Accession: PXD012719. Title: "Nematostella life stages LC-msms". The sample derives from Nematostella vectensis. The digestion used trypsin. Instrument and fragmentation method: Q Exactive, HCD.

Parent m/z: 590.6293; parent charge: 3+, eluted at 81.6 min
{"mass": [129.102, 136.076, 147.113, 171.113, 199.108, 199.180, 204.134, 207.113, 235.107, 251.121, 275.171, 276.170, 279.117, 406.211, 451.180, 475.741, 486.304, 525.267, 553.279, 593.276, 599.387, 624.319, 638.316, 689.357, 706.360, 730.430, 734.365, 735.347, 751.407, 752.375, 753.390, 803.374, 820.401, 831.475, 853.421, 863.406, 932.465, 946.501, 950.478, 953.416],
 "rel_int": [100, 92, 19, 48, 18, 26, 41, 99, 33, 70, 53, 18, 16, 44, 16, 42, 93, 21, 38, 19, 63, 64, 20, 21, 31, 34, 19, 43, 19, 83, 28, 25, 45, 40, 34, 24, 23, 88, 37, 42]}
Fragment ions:
  147.113 y1 +K
  204.134 y2 +G
  275.171 y3 +A
  406.211 y4 +M
  553.279 y5 +F
  624.319 y6 +A
  752.375 y7 +Q
  853.421 y8 +T
  950.478 y9 +P
  475.741 y9(2+)
  279.117 b2 +MF
  593.276 b5 +KGQ[+0.9840]
  706.360 b6 +L
  820.401 b7 +N
  129.102 y1-18
  735.347 y7-17
  932.465 y9-18
  803.374 b7-17
  251.121 a2
  171.113 internal PT-28
  199.108 internal PT
  276.170 internal FK
Top hit: MFKGQ[+0.9840]LNPTQAFMAGK
Estimated confidence: 0.95
Calculated mass: 1768.8640 Da | Precursor mass error: +1.1 ppm | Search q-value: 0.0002 | From protein: Hydroxysteroid dehydrogenase-like protein 2 (NEMVEDRAFT_v1g184356, A7S138) | Position in protein: 376-391 | Measured neutral mass: 1768.866 Da | Residues whose order the peaks leave open: M1-F2, K3-Q5